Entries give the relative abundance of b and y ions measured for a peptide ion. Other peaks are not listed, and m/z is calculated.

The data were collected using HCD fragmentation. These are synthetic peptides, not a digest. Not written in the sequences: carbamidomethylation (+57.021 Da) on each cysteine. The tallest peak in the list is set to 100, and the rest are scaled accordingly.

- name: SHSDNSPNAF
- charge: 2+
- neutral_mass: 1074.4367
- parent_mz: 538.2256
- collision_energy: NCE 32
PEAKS
628.232 <100> <b6>
166.086 <76> <y1>
839.328 <66> <b8>
237.123 <37> <y2>
225.098 <31> <b2>
541.200 <21> <b5>
910.365 <21> <b9>
455.686 <16> <b9^2+>
448.219 <12> <y4>
427.157 <10> <b4>
312.130 <9> <b3>
363.146 <8> <b7^2+>
420.168 <6> <b8^2+>
314.620 <4> <b6^2+>
725.285 <3> <b7>
END

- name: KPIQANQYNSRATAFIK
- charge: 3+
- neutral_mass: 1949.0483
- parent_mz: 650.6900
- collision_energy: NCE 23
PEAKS
845.937 <100> <b15^2+>
911.484 <95> <y16^2+>
902.479 <83> <b16^2+>
147.113 <47> <y1>
806.416 <41> <y14^2+>
862.958 <37> <y15^2+>
772.402 <31> <b14^2+>
742.386 <26> <y13^2+>
226.155 <17> <b2>
260.197 <16> <y2>
339.239 <10> <b3>
706.868 <9> <y12^2+>
736.884 <4> <b13^2+>
407.265 <2> <y3>
467.298 <2> <b4>
538.335 <2> <b5>
579.350 <2> <y5>
780.436 <2> <b7>
END

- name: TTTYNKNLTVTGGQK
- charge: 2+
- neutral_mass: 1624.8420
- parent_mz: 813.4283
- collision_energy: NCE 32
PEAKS
917.505 <100> <y9>
490.262 <80> <y5>
690.378 <57> <y7>
1159.643 <54> <y11>
1045.600 <49> <y10>
389.214 <46> <y4>
712.381 <46> <y13^2+>
803.462 <40> <y8>
589.330 <34> <y6>
147.113 <26> <y1>
203.103 <26> <b2>
661.857 <26> <y12^2+>
1322.706 <23> <y12>
332.193 <20> <y3>
1423.754 <20> <y13>
762.904 <14> <y14^2+>
304.150 <11> <b3>
580.325 <11> <y11^2+>
823.394 <11> <b7>
936.479 <9> <b8>
275.171 <6> <y2>
523.304 <6> <y10^2+>
581.257 <6> <b5>
709.352 <6> <b6>
1037.526 <6> <b9>
1136.595 <6> <b10>
END

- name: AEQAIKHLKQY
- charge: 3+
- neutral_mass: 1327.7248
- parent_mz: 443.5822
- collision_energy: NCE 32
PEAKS
201.087 <100> <b2>
688.378 <68> <y5>
438.235 <64> <y3>
500.801 <61> <y8^2+>
310.140 <51> <y2>
182.081 <50> <y1>
465.282 <49> <y7^2+>
816.473 <43> <y6>
329.146 <35> <b3>
551.319 <30> <y4>
564.830 <29> <y9^2+>
408.740 <25> <y6^2+>
629.351 <25> <y10^2+>
344.692 <19> <y5^2+>
929.557 <18> <y7>
400.183 <12> <b4>
1000.594 <12> <y8>
574.333 <5> <b10^2+>
END

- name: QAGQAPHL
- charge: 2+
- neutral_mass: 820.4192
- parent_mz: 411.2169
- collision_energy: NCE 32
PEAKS
366.214 <100> <y3>
269.161 <91> <y2>
437.251 <38> <y4>
622.331 <37> <y6>
257.124 <35> <b3>
345.670 <17> <b7^2+>
693.368 <14> <y7>
200.103 <8> <b2>
132.102 <5> <y1>
565.309 <3> <y5>
END

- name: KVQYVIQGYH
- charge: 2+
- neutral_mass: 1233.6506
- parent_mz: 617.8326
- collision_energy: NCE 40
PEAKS
156.077 <100> <y1>
376.162 <25> <y3>
319.140 <15> <y2>
617.304 <14> <y5>
504.220 <8> <y4>
228.171 <5> <b2>
356.229 <5> <b3>
716.373 <5> <y6>
618.361 <4> <b5>
879.436 <4> <y7>
519.293 <3> <b4>
731.445 <2> <b6>
1007.495 <2> <y8>
END